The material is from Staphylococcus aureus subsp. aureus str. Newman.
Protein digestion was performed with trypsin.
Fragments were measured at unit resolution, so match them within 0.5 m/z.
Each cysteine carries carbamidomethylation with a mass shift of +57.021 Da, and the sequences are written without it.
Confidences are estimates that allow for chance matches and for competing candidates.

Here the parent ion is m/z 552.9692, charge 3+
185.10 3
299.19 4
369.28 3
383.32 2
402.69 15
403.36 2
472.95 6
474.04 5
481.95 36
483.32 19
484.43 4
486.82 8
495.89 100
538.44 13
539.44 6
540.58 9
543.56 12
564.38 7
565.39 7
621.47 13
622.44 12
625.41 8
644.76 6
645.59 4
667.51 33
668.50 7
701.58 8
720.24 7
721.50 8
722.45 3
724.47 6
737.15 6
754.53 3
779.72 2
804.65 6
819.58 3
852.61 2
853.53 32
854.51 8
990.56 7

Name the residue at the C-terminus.
Arginine, R.

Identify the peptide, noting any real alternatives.
- VTR[Label:13C(6)15N(4)]EEVEHIANLAR[Label:13C(6)15N(4)]	99%

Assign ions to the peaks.
369.28: y3; 483.32: y4; 667.51: y6; 804.65: y7; 402.69: y7^2; 779.72: y13^2; 625.41: b5; 724.47: b6; 853.53: b7; 990.56: b8; 495.89: b8^2; 701.58: b12^2; 737.15: b13^2; 486.82: b8-18^2; 543.56: b9-18^2; 484.43: y4 13C; 668.50: y6 13C; 854.51: b7 13C

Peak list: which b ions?
b5, b6, b7, b8, b12 and b13.